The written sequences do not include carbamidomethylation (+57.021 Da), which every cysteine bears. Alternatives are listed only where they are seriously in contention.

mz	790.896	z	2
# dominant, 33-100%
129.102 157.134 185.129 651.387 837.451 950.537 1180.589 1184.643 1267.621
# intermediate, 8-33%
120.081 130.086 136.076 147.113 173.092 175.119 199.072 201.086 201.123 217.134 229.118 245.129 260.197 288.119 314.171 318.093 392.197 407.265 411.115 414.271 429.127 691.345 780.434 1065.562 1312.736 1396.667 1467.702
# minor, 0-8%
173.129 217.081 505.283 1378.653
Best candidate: IAESN[+0.9840]DLGEPFFLK - 99%
PTMs: deamidation on N5
Theoretical neutral mass: 1579.7770 Da
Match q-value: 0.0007
Explained peaks:
imm(F)	120.081
y1-H2O	129.102
y1-NH3	130.086
y1	147.113
a2	157.134
int(AE-CO)	173.092
b2	185.129
int(ES-H2O)	199.072
int(AE)	201.086
int(DL-CO)	201.123
int(ES)	217.081
int(PF-CO)	217.134
int(DL)	229.118
int(PF)	245.129
y2	260.197
int(AES)	288.119
b3	314.171
int(SN[+0.9840]D)	318.093
int(PFF)	392.197
y3	407.265
int(PFFL)	505.283
y5	651.387
y6	780.434
y7	837.451
y8	950.537
y9	1065.562
y10	1180.589
y11	1267.621
y12-H2O	1378.653
y12	1396.667
y13	1467.702

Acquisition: Conditions of this sample: organism: Metallosphaera javensis; material: whole cells; treatment: none (host monoculture). The sample was digested using trypsin. Acquisition details: instrument Orbitrap Exploris 480, fragmentation HCD.